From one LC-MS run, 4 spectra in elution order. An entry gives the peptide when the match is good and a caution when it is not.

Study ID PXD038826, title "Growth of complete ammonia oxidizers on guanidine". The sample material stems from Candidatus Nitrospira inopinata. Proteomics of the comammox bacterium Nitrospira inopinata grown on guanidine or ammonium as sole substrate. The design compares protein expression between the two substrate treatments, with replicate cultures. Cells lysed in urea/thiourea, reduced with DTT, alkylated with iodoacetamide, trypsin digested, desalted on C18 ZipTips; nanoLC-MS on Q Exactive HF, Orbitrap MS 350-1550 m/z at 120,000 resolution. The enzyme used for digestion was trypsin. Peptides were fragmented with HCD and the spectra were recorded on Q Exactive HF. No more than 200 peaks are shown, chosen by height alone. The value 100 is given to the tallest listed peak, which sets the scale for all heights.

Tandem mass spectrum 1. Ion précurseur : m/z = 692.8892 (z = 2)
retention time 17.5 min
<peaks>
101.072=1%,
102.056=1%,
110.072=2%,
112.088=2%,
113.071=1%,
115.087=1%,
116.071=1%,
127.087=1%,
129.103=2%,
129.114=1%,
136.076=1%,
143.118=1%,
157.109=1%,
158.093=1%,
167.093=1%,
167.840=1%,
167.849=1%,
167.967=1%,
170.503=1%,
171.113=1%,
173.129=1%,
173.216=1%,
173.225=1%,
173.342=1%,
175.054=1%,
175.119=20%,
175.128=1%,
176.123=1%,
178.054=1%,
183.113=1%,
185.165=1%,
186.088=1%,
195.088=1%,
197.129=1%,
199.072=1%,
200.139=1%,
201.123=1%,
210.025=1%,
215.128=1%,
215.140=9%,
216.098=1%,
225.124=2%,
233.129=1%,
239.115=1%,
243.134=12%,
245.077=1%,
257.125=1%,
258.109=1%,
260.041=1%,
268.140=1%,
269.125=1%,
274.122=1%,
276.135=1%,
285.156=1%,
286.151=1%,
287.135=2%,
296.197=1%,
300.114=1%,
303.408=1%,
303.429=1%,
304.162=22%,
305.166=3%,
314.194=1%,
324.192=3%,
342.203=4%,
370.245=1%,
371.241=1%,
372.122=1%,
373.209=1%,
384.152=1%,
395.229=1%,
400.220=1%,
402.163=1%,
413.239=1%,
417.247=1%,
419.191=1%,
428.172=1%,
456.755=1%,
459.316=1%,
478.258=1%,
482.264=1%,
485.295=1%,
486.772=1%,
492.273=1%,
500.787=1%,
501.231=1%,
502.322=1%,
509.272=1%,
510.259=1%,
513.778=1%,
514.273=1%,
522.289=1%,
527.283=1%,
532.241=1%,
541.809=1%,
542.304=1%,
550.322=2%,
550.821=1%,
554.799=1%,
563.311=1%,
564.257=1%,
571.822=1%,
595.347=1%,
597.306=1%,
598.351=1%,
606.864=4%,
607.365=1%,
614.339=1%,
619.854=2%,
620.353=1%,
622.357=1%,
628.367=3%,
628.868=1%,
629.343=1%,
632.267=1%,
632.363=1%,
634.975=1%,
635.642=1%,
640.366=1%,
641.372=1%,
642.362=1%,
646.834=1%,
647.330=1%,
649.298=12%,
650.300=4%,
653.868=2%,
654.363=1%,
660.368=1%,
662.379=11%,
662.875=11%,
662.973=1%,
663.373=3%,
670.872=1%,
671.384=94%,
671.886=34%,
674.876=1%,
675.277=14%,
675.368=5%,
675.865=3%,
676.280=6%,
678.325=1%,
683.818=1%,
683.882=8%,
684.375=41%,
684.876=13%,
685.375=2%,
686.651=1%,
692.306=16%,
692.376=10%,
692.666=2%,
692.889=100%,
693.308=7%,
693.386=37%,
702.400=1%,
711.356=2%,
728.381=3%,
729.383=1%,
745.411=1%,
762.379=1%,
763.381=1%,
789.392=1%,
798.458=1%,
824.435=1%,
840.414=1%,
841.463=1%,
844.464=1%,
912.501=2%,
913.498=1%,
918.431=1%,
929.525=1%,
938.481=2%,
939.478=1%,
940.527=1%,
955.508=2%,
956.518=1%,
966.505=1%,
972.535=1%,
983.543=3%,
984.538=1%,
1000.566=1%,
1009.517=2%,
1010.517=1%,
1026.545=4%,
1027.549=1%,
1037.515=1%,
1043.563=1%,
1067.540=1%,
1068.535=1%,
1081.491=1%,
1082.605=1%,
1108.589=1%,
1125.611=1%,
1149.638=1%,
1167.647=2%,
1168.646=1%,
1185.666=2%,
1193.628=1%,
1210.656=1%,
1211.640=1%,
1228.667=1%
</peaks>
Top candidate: ELVANINEK[Carbamyl]RR, probability 50%
Observed mass: 1383.764 Da
Ions assigned:
m/z 102.056: a1
m/z 112.088: R-NH3 immonium
m/z 129.114: R immonium
m/z 157.109: y1-H2O
m/z 158.093: y1-NH3
m/z 175.119: y1
m/z 176.123: y1 iso1
m/z 215.140: a2
m/z 225.124: b2-H2O
m/z 243.134: b2
m/z 285.156: int(VAN)
m/z 314.194: y2-NH3
m/z 324.192: b3-H2O
m/z 342.203: b3
m/z 373.209: y5++
m/z 395.229: b4-H2O
m/z 413.239: b4
m/z 478.258: y7-NH3++
m/z 485.295: y3-NH3
m/z 486.772: y7++
m/z 502.322: y3
m/z 509.272: b5-H2O
m/z 510.259: b5-NH3
m/z 513.778: y8-NH3++
m/z 522.289: y8++
m/z 527.283: b5
m/z 563.311: y9-NH3++
m/z 571.822: y9++
m/z 614.339: y4-NH3
m/z 619.854: y10-NH3++
m/z 620.353: y10-NH3++ iso1
m/z 622.357: b6-H2O
m/z 628.367: y10++
m/z 628.868: y10++ iso1
m/z 640.366: b6
m/z 683.882: precursor-H2O++
m/z 684.375: precursor-NH3++
m/z 684.876: precursor-NH3++ iso1
m/z 685.375: precursor-NH3++ iso2
m/z 692.889: precursor++
m/z 693.386: precursor++ iso1
m/z 728.381: y5-NH3
m/z 729.383: y5-NH3 iso1
m/z 745.411: y5
m/z 841.463: y6-NH3
m/z 955.508: y7-NH3
m/z 956.518: y7-NH3 iso1
m/z 972.535: y7
m/z 1026.545: y8-NH3
m/z 1027.549: y8-NH3 iso1
m/z 1043.563: y8
m/z 1125.611: y9-NH3
m/z 1193.628: b10-NH3
m/z 1210.656: b10

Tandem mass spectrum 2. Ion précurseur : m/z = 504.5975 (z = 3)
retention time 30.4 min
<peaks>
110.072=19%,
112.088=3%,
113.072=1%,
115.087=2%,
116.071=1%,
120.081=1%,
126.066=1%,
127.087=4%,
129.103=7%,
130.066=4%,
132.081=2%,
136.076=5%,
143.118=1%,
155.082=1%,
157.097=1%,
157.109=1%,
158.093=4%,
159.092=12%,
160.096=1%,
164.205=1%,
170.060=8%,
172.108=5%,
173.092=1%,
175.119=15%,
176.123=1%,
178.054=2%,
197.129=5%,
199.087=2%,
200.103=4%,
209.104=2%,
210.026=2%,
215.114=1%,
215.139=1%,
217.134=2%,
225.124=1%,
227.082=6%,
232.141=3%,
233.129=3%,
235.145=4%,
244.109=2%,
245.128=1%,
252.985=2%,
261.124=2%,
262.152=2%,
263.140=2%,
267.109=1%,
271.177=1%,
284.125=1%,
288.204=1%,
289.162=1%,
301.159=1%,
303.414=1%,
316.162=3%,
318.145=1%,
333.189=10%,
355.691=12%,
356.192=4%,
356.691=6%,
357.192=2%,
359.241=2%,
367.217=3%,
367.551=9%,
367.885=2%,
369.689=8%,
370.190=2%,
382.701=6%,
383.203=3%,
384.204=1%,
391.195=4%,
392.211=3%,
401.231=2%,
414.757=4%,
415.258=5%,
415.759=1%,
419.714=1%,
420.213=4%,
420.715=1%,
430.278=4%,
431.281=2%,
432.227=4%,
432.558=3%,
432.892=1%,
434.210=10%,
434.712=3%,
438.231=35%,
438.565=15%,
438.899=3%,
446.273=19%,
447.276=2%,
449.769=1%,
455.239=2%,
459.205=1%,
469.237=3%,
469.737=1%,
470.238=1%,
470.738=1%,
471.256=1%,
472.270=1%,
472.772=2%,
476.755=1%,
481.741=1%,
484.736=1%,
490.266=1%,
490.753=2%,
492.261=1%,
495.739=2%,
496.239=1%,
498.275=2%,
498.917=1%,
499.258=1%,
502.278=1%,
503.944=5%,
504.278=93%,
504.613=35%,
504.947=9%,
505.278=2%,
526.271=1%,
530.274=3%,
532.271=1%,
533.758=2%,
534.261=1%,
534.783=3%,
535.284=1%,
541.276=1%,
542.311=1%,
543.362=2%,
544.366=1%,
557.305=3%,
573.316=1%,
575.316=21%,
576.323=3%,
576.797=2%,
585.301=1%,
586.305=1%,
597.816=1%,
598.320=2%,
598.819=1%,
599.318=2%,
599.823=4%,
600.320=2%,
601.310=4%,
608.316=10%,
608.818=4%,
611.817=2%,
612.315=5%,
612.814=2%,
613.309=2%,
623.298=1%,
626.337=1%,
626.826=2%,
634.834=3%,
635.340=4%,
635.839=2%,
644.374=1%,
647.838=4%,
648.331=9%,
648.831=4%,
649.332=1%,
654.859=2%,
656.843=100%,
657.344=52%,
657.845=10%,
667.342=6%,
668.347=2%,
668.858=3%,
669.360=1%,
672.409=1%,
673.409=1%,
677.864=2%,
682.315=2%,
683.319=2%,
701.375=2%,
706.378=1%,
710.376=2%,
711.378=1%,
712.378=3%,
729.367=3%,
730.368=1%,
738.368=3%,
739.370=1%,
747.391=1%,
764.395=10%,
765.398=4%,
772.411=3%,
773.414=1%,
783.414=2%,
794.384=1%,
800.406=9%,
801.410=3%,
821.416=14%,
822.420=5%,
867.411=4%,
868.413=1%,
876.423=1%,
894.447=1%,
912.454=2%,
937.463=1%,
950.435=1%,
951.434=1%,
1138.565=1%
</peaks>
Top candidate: [Carbamyl]-GVPFREAHEITGR, probability 85%
Calculated monoisotopic mass: 1510.7641 Da
Mass error: +4.4 ppm
Species: Candidatus Nitrospira
Observed mass: 1510.771 Da
Order not shown by the fragments: none
Ions assigned:
m/z 110.072: H immonium
m/z 112.088: R-NH3 immonium
m/z 120.081: F immonium
m/z 157.109: y1-H2O
m/z 158.093: y1-NH3
m/z 172.108: a2
m/z 175.119: y1
m/z 176.123: y1 iso1
m/z 197.129: int(VP)
m/z 200.103: b2
m/z 209.104: int(AH)
m/z 215.114: y2-NH3
m/z 215.139: int(IT)
m/z 217.134: int(PF-CO)
m/z 232.141: y2
m/z 245.128: int(PF)
m/z 267.109: int(HE)
m/z 316.162: y3-NH3
m/z 333.189: y3
m/z 392.211: y7++
m/z 401.231: int(PFR)
m/z 438.231: y11+++
m/z 438.565: y11+++ iso1
m/z 438.899: y11+++ iso2
m/z 446.273: y4
m/z 447.276: y4 iso1
m/z 469.237: b8++
m/z 469.737: b8++ iso1
m/z 470.238: b8++ iso2
m/z 470.738: b8++ iso3
m/z 471.256: y12+++
m/z 498.917: precursor-NH3+++
m/z 526.271: y9-NH3++
m/z 530.274: int(PFRE)
m/z 533.758: b9++
m/z 534.261: b9++ iso1
m/z 534.783: y9++
m/z 535.284: y9++ iso1
m/z 557.305: y5-H2O
m/z 575.316: y5
m/z 576.323: y5 iso1
m/z 601.310: int(PFREA)
m/z 608.316: y10++
m/z 608.818: y10++ iso1
m/z 647.838: y11-H2O++
m/z 648.331: y11-NH3++
m/z 648.831: y11-NH3++ iso1
m/z 649.332: y11-NH3++ iso2
m/z 656.843: y11++
m/z 657.344: y11++ iso1
m/z 657.845: y11++ iso2
m/z 701.375: a6
m/z 706.378: y12++
m/z 712.378: y6
m/z 729.367: b6
m/z 730.368: b6 iso1
m/z 738.368: int(PFREAH)
m/z 739.370: int(PFREAH) iso1
m/z 772.411: a7
m/z 773.414: a7 iso1
m/z 783.414: y7
m/z 800.406: b7
m/z 801.410: b7 iso1
m/z 894.447: y8-H2O
m/z 912.454: y8
m/z 937.463: b8

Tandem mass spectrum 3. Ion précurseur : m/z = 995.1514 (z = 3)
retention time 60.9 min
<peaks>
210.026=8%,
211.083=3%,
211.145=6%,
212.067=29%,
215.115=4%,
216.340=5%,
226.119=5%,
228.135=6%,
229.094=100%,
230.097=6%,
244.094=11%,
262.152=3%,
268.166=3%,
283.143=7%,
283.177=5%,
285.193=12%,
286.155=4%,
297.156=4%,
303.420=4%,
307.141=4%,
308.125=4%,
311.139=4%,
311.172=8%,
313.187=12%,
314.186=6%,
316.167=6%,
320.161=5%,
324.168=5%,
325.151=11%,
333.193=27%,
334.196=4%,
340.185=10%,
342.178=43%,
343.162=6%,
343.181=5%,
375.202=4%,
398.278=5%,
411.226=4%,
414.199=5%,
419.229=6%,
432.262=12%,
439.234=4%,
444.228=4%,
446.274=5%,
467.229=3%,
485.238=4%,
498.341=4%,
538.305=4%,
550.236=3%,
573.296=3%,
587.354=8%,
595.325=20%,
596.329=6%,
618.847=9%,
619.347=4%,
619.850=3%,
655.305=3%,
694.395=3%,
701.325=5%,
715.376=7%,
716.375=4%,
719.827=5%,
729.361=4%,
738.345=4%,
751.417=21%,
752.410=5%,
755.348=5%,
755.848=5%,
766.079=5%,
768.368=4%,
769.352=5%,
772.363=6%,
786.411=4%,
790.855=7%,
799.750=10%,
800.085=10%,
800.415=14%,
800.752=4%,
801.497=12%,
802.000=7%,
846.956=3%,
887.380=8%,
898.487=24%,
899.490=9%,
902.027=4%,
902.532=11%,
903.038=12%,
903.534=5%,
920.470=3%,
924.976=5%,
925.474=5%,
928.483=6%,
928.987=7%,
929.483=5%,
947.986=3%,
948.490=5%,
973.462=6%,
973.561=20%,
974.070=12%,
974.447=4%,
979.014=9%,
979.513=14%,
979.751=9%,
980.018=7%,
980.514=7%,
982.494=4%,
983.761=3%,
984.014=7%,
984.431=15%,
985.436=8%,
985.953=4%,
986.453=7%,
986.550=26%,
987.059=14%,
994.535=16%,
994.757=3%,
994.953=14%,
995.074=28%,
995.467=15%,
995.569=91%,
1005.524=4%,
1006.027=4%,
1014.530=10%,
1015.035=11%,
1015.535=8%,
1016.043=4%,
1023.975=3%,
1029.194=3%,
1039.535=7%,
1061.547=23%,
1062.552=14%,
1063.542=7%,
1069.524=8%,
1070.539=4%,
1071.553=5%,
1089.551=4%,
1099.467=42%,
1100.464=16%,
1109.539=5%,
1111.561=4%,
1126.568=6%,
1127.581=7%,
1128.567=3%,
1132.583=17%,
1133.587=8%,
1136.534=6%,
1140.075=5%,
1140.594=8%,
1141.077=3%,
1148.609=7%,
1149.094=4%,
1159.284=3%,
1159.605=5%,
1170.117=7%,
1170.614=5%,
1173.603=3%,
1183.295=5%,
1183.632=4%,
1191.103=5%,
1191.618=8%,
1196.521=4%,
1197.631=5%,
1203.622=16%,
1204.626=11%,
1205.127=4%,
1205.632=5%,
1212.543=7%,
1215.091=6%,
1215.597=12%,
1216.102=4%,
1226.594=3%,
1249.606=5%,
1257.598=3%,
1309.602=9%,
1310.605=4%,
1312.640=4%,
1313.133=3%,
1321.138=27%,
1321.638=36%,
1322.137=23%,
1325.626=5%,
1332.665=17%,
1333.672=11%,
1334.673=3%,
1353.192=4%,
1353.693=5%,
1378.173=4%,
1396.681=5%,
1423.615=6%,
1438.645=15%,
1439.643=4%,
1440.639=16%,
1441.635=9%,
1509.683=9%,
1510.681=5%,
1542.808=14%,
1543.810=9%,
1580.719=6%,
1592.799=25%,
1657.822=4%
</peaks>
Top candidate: NNLPDGENRVTDDPIEAAYFGVYVWK selected as M+1, probability 99%
Calculated monoisotopic mass: 2981.4196 Da
Species: Candidatus Nitrospira
Observed mass: 2982.432 Da (M+1 peak)
Order not shown by the fragments: G6-V10, T11-D12, W25-K26
Ions assigned:
m/z 211.083: b2-H2O
m/z 211.145: int(LP)
m/z 212.067: b2-NH3
m/z 228.135: int(NL)
m/z 229.094: b2
m/z 230.097: b2 iso1
m/z 244.094: int(EN)
m/z 283.143: int(YF-CO)
m/z 286.155: int(VW)
m/z 311.139: int(YF)
m/z 314.186: a3
m/z 316.167: y2-NH3
m/z 320.161: int(GVY)
m/z 324.168: b3-H2O
m/z 325.151: b3-NH3
m/z 333.193: y2
m/z 334.196: y2 iso1
m/z 340.185: int(PIE)
m/z 342.178: b3
m/z 343.181: b3 iso1
m/z 411.226: int(PIEA)
m/z 419.229: int(GVYV)
m/z 432.262: y3
m/z 439.234: b4
m/z 467.229: int(YFGV)
m/z 595.325: y4
m/z 596.329: y4 iso1
m/z 694.395: y5
m/z 751.417: y6
m/z 769.352: b14++
m/z 898.487: y7
m/z 899.490: y7 iso1
m/z 1061.547: y8
m/z 1062.552: y8 iso1
m/z 1109.539: b10
m/z 1132.583: y9
m/z 1133.587: y9 iso1
m/z 1203.622: y10
m/z 1204.626: y10 iso1
m/z 1205.632: y10 iso2
m/z 1215.091: y21++
m/z 1215.597: y21++ iso1
m/z 1216.102: y21++ iso2
m/z 1321.138: y23++
m/z 1321.638: y23++ iso1
m/z 1322.137: y23++ iso2
m/z 1332.665: y11
m/z 1333.672: y11 iso1
m/z 1334.673: y11 iso2
m/z 1423.615: b13-NH3
m/z 1440.639: b13
m/z 1441.635: b13 iso1
m/z 1542.808: y13
m/z 1543.810: y13 iso1
m/z 1657.822: y14

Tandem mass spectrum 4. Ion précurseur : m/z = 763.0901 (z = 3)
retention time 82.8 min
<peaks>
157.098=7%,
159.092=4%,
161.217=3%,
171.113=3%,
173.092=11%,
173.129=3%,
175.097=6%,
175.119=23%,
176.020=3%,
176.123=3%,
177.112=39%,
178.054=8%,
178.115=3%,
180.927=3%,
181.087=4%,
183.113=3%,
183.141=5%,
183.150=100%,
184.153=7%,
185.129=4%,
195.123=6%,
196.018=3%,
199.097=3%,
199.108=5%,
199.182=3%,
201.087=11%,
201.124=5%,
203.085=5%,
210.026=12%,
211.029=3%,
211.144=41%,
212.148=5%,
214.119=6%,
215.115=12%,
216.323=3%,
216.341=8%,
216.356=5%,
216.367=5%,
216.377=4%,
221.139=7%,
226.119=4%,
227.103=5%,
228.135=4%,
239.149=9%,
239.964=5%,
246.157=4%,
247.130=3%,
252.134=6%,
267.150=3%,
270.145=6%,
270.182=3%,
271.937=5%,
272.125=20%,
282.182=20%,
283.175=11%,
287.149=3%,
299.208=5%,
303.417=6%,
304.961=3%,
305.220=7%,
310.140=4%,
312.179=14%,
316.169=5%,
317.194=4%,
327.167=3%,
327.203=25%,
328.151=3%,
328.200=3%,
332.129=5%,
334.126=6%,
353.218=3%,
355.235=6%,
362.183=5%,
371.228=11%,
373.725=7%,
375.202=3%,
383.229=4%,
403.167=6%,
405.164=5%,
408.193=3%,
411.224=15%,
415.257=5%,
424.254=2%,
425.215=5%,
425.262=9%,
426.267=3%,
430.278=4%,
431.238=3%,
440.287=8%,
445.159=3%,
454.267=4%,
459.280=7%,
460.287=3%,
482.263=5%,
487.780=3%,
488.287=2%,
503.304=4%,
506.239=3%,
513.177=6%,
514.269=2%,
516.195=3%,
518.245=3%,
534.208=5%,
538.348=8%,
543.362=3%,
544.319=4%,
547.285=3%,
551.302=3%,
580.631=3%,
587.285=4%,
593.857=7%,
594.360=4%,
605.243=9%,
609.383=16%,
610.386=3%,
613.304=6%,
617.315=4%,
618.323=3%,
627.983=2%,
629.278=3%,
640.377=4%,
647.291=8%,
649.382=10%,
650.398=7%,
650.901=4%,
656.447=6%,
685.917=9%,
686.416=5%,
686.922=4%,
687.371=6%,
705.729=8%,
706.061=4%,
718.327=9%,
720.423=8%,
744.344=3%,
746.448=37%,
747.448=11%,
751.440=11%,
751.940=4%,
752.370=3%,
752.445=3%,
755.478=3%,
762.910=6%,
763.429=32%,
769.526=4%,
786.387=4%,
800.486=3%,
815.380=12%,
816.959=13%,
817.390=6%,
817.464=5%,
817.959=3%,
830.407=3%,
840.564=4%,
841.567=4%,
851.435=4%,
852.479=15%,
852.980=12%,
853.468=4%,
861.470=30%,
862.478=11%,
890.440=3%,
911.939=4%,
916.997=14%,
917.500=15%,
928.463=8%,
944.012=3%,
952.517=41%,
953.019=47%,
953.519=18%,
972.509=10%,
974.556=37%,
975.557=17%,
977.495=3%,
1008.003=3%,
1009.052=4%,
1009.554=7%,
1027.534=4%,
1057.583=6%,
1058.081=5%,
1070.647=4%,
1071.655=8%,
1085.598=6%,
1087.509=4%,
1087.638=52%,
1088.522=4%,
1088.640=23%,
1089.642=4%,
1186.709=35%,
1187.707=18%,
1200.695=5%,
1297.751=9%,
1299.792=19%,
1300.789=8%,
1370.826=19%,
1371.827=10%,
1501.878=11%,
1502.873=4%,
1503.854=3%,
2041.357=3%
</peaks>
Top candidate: ATPIAEAMMALVLIDHALLHR selected as M+1, probability 99%
Calculated monoisotopic mass: 2285.2388 Da
Species: Candidatus Nitrospira
Observed mass: 2286.248 Da (M+1 peak)
Order not shown by the fragments: A1-T2
Ions assigned:
m/z 171.113: int(TP-CO)
m/z 173.092: b2
m/z 175.119: y1
m/z 176.123: y1 iso1
m/z 183.150: int(PI-CO)
m/z 184.153: int(PI-CO) iso1
m/z 185.129: int(IA)
m/z 199.108: int(TP)
m/z 201.087: int(AE)
m/z 203.085: int(AM)
m/z 211.144: int(PI)
m/z 212.148: int(PI) iso1
m/z 252.134: b3-H2O
m/z 270.145: b3
m/z 272.125: int(AEA)
m/z 282.182: int(PIA)
m/z 312.179: y2
m/z 316.169: int(MAL)
m/z 332.129: int(EAM)
m/z 334.126: int(AMM)
m/z 355.235: a4
m/z 373.725: y6++
m/z 383.229: b4
m/z 403.167: int(AEAM)
m/z 405.164: int(AMMA)
m/z 411.224: int(PIAE)
m/z 425.262: y3
m/z 426.267: y3 iso1
m/z 431.238: y7++
m/z 454.267: b5
m/z 482.263: int(PIAEA)
m/z 487.780: y8++
m/z 538.348: y4
m/z 544.319: y9++
m/z 593.857: y10++
m/z 594.360: y10++ iso1
m/z 609.383: y5
m/z 610.386: y5 iso1
m/z 613.304: int(PIAEAM)
m/z 650.398: y11++
m/z 650.901: y11++ iso1
m/z 685.917: y12++
m/z 686.416: y12++ iso1
m/z 686.922: y12++ iso2
m/z 746.448: y6
m/z 747.448: y6 iso1
m/z 751.440: y13++
m/z 751.940: y13++ iso1
m/z 752.445: y13++ iso2
m/z 816.959: y14++
m/z 817.464: y14++ iso1
m/z 817.959: y14++ iso2
m/z 852.479: y15++
m/z 852.980: y15++ iso1
m/z 861.470: y7
m/z 862.478: y7 iso1
m/z 916.997: y16++
m/z 917.500: y16++ iso1
m/z 944.012: y17-NH3++
m/z 952.517: y17++
m/z 953.019: y17++ iso1
m/z 953.519: y17++ iso2
m/z 974.556: y8
m/z 975.557: y8 iso1
m/z 1009.052: y18++
m/z 1009.554: y18++ iso1
m/z 1057.583: y19++
m/z 1058.081: y19++ iso1
m/z 1087.638: y9
m/z 1088.640: y9 iso1
m/z 1089.642: y9 iso2
m/z 1186.709: y10
m/z 1187.707: y10 iso1
m/z 1299.792: y11
m/z 1300.789: y11 iso1
m/z 1370.826: y12
m/z 1371.827: y12 iso1
m/z 1501.878: y13
m/z 1502.873: y13 iso1